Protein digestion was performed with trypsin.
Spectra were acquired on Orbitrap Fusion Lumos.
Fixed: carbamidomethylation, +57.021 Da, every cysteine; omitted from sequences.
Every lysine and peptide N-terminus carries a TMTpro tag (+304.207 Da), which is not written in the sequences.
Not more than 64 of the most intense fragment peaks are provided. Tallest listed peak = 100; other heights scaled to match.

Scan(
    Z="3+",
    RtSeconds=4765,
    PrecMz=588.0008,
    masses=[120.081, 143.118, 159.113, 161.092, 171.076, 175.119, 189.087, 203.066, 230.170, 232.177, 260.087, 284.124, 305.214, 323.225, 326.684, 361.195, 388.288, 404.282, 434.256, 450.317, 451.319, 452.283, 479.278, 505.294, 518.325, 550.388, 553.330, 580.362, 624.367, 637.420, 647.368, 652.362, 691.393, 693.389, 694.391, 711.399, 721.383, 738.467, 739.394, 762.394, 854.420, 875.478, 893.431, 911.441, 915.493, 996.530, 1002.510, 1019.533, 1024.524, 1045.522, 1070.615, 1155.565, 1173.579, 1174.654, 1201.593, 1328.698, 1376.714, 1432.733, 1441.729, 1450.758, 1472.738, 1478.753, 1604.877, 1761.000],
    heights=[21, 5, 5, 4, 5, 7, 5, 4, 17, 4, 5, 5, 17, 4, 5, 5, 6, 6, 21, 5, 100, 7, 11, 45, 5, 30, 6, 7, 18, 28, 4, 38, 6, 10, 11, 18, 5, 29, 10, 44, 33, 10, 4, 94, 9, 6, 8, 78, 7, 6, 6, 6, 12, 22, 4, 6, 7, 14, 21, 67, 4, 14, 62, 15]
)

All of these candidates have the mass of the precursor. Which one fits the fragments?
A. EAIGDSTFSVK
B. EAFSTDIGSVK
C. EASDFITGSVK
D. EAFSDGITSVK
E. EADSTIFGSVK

Candidate D.

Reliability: 99%
Annotation:
m/z 451.32: y1
m/z 550.39: y2
m/z 637.42: y3
m/z 738.47: y4
m/z 434.26: b1
m/z 505.29: b2
m/z 652.36: b3
m/z 739.39: b4
m/z 854.42: b5
m/z 911.44: b6
m/z 1024.52: b7
m/z 721.38: b4-H2O
m/z 893.43: b6-H2O
m/z 624.37: a3
m/z 711.40: a4
m/z 996.53: a7
m/z 161.09: TS-CO internal
m/z 171.08: TS-H2O internal
m/z 189.09: TS internal
m/z 203.07: SD internal
m/z 260.09: SDG internal
m/z 120.08: immonium F
m/z 305.21: intact tag